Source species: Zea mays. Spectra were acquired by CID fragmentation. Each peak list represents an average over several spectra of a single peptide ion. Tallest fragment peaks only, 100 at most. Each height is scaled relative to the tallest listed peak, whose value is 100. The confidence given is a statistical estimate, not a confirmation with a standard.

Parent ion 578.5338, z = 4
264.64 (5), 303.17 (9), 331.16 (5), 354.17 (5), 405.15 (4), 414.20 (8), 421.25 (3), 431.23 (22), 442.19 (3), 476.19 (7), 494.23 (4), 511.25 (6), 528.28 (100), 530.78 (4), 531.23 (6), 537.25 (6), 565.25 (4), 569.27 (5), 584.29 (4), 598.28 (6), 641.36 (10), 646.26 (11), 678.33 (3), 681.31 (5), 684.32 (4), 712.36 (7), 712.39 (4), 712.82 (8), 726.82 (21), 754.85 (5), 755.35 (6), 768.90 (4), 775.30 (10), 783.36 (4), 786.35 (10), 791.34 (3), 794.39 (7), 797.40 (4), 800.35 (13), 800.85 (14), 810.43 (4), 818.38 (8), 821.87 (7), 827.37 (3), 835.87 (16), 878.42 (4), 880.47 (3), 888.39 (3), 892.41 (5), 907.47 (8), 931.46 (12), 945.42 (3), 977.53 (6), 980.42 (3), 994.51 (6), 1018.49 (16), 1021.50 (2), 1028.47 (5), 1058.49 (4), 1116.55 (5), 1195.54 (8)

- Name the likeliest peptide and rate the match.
  SKDAEDELGLHPC(+57.02)FALPQGAR
Est. probability: 99%
Close rivals: none close

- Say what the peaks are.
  {"264.64": "y5^2", "303.17": "y3", "331.16": "b3", "354.17": "int(PQGA)", "405.15": "int(PC(+57.02)F)", "414.20": "y4-NH3", "421.25": "int(LGLH)", "431.23": "y4", "476.19": "int(PC(+57.02)FA)", "511.25": "y5-NH3", "528.28": "y5", "531.23": "b5", "598.28": "b11^2", "641.36": "y6", "646.26": "b6", "712.36": "y13^2", "726.82": "b13^2", "768.90": "y14^2", "775.30": "b7", "791.34": "b14-H2O^2", "800.35": "b14^2", "800.85": "b14^2 M+1", "835.87": "b15^2", "888.39": "b8", "892.41": "b16^2", "945.42": "b9", "1058.49": "b10", "1116.55": "y10", "1195.54": "b11"}

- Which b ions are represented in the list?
  b3, b5, b6, b7, b8, b9, b10, b11, b13, b14, b15 and b16.